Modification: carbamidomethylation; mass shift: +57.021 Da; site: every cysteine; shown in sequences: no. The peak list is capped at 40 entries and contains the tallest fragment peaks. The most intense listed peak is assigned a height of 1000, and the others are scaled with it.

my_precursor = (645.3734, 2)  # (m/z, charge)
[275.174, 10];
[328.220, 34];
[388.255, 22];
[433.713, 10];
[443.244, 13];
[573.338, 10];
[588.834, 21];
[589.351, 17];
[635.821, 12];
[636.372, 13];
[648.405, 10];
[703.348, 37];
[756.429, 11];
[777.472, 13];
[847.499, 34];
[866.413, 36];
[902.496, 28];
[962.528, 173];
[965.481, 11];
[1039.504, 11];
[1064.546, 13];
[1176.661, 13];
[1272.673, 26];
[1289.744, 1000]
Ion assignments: 275.174 y2, 388.255 y3, 648.405 y5, 847.499 y7, 962.528 y8, 1176.661 y9, 588.834 y9 2+, 328.220 b2, 443.244 b3, 902.496 b7, 636.372 p-H2O 2+, 1289.744 p
Best match: LK(hib)DAQLFIQK (prob. 90%)
Chemical formula: C60H100N14O17
Calculated mass: 1288.7391 Da
Error: -5.3 ppm
Explained intensity: 87%
Cleavages seen: 6 of 9
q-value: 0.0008
Neutral mass: 1288.732 Da
Residues the ladder does not order: A4-Q5, L6-F7, Q9-K10

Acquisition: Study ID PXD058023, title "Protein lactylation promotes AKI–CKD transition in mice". Sample source (organism): Mus musculus. Sample conditions: material: kidney. The digesting enzyme was trypsin. Note that the instrument was timsTOF Pro. Note that fragments of known charge are reported as if singly charged.